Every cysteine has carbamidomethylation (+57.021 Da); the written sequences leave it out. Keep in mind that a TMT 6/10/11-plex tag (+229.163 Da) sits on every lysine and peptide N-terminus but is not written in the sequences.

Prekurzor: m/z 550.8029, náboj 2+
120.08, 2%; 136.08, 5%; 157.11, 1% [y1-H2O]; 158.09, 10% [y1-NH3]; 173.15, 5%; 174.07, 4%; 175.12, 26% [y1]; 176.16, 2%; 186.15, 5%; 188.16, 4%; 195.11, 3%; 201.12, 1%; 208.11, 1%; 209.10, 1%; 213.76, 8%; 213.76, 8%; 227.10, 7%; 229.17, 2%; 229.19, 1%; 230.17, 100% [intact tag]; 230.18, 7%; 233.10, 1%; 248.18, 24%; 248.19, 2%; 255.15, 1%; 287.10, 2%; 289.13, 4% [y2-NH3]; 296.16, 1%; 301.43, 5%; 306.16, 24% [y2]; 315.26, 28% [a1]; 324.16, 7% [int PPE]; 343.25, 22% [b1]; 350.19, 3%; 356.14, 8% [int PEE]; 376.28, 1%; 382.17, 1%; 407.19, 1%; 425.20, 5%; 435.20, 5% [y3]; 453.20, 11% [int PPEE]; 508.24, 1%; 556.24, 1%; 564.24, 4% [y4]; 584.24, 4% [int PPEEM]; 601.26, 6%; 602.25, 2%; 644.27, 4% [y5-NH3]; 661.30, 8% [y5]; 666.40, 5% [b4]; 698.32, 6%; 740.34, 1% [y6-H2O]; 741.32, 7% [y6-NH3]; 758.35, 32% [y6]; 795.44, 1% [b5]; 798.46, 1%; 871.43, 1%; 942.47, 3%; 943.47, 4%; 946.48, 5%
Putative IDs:
1. IPPEEMR (0.50)
2. LPPEEMR (0.50)
Neutral mass: 1099.591 Da

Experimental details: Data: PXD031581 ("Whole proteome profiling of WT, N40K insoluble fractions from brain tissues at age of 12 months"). The sample under study is from Mus musculus. Sample conditions: run type: fraction series; material: hippocampus; time: 12 months of age; extract: RIPA-insoluble fraction (8 M urea, 2% SDS); tmt mix: wild type and N40K transgenic; fraction: 30. Enzyme used for proteolysis: trypsin. The fragmentation method was HCD, and the measurements were made on Q Exactive HF.